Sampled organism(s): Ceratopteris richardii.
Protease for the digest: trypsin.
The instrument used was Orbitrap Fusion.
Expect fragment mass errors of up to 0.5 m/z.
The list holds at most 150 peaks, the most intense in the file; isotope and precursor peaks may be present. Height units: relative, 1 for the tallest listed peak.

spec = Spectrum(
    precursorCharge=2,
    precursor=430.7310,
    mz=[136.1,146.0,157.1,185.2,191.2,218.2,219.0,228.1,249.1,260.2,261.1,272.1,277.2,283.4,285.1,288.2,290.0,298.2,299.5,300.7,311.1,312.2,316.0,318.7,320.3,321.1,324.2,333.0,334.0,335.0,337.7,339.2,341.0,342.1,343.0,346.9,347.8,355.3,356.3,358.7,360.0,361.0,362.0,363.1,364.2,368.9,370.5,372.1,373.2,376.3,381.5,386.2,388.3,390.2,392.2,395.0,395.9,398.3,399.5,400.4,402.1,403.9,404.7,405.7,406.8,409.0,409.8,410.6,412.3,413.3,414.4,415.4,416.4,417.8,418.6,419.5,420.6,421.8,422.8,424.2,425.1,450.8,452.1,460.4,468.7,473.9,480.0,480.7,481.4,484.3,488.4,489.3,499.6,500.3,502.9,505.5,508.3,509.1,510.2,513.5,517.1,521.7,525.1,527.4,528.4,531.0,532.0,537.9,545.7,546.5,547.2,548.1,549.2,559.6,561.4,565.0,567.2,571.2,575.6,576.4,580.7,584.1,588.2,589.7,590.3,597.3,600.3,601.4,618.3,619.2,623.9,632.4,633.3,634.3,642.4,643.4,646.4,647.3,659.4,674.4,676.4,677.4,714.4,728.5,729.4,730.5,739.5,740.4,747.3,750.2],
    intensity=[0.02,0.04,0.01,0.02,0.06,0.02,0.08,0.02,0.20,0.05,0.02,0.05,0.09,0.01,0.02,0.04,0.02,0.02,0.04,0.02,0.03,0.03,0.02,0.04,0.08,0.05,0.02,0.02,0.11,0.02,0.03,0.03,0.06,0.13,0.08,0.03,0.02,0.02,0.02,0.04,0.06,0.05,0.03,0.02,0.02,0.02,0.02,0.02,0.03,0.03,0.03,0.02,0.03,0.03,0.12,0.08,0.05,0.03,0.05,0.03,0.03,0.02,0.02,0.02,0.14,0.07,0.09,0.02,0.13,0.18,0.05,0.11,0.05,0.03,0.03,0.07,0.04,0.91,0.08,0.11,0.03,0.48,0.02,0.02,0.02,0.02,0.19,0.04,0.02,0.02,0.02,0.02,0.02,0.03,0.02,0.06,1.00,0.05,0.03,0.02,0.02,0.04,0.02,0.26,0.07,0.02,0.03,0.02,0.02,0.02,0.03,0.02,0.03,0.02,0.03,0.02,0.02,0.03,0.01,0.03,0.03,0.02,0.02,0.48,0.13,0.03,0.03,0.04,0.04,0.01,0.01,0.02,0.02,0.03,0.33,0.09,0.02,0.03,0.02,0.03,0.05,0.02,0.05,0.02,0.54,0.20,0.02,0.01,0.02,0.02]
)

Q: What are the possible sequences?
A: MSDPGLIK
Posterior probability: 95%
Close rivals: none found

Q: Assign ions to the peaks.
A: y2+ 260.2; y3+ 373.2; y5+ 527.4; y6+ 642.4; y7+ 729.4; b3+ 334.0; b7+ 714.4; a2+ 191.2; y4-NH3+ or b4-H2O+ 413.3; prec-H2O++ 421.8; y5+ iso1 528.4; y6+ iso1 643.4; y7+ iso1 730.5

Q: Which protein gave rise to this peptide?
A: pyridoxal 5'-phosphate synthase (glutamine hydrolyzing) (KP509_04G042900, A0A8T2US64), residues 77 to 84; the same sequence is also encoded elsewhere (other genes: 2).

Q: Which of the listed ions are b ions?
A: b3 and b7.